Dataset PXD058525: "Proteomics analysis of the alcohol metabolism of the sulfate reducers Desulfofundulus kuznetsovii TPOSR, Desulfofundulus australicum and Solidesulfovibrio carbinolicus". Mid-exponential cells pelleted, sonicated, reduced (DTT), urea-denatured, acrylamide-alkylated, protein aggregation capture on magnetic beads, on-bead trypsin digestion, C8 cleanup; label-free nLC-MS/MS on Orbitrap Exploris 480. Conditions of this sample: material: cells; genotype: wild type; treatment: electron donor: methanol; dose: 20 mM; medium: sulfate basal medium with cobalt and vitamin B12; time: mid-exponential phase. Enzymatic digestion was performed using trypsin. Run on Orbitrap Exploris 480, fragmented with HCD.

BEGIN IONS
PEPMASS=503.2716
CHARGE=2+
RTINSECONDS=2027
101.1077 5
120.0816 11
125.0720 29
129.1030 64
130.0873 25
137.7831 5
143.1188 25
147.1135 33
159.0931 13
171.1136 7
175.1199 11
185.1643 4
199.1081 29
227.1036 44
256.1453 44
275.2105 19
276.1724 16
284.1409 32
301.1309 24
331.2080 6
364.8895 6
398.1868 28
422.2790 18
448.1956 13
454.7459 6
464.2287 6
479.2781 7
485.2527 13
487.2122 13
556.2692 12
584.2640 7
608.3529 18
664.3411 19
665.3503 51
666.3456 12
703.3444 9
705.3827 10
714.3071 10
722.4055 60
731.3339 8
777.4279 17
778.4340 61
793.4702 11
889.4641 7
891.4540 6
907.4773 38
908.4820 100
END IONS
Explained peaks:
mz,ion
101.1077,Imm-K
120.0816,Imm-F
129.1030,y1-H2O+
130.0873,y1-NH3+
147.1135,y1+
159.0931,Imm-W
256.1453,a2+
275.2105,y2+
276.1724,int FK
284.1409,b2+
301.1309,int WN
398.1868,b3+
422.2790,y3+
454.7459,y6++
487.2122,int WNW
556.2692,a4+
584.2640,b4+
608.3529,y4+
705.3827,y5-NH3+
714.3071,b5-NH3+
722.4055,y5+
731.3339,b5+
891.4540,y6-NH3+
908.4820,y6+
Proposed peptides:
1. PWNWFKK	0.99
Modified residues: none; Backbone bonds with an ion: 6 of 6; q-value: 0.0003; Protein match: Hsp20/alpha crystallin family protein (C3Y92_06030, A0A4V0YQM5); Position in protein: 10-16; Cleavage: one end was not made by the enzyme; Stretches of unproven order: none